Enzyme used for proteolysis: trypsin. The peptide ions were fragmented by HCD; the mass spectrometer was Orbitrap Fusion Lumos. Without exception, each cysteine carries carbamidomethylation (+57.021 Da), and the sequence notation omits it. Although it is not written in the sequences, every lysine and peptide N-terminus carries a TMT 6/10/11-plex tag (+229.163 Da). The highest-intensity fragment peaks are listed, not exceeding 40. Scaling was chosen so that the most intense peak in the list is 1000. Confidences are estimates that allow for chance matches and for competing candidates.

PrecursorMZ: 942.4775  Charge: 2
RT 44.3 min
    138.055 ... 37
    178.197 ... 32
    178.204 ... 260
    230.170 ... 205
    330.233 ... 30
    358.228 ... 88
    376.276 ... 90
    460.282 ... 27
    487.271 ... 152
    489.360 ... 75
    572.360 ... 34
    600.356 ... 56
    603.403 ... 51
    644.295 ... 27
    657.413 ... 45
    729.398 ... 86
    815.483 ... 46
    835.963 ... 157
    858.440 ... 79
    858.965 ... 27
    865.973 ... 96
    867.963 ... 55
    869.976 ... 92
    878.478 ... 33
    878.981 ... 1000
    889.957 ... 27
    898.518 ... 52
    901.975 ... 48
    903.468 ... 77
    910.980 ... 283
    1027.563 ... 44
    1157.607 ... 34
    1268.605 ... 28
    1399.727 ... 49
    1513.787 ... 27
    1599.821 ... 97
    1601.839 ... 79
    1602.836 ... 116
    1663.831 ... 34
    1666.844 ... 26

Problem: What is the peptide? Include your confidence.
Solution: QELEEM(ox)M(ox)ENLK
Confidence: very strong, 99%

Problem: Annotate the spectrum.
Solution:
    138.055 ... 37 none
    178.197 ... 32 none
    178.204 ... 260 none
    230.170 ... 205 cleaved tag
    330.233 ... 30 a_1
    358.228 ... 88 b_1
    376.276 ... 90 y_1
    460.282 ... 27 none
    487.271 ... 152 b_2
    489.360 ... 75 y_2
    572.360 ... 34 a_3
    600.356 ... 56 b_3
    603.403 ... 51 y_3
    644.295 ... 27 none
    657.413 ... 45 none
    729.398 ... 86 b_4
    815.483 ... 46 y_5-CH4SO
    835.963 ... 157 none
    858.440 ... 79 b_5
    858.965 ... 27 none
    865.973 ... 96 none
    867.963 ... 55 none
    869.976 ... 92 none
    878.478 ... 33 none
    878.981 ... 1000 none
    889.957 ... 27 none
    898.518 ... 52 none
    901.975 ... 48 none
    903.468 ... 77 none
    910.980 ... 283 none
    1027.563 ... 44 none
    1157.607 ... 34 none
    1268.605 ... 28 none
    1399.727 ... 49 none
    1513.787 ... 27 none
    1599.821 ... 97 none
    1601.839 ... 79 none
    1602.836 ... 116 none
    1663.831 ... 34 none
    1666.844 ... 26 none

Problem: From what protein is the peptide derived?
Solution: UDP-glucuronosyltransferase (Ugt1a5, B2RT14), residues 83 to 93.

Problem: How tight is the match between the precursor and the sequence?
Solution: Taking 942.4784 as the calculated m/z, the error equals -0.9 ppm.

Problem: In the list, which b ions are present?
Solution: b1, b2, b3, b4 and b5.

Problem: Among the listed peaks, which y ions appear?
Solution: y1, y2 and y3.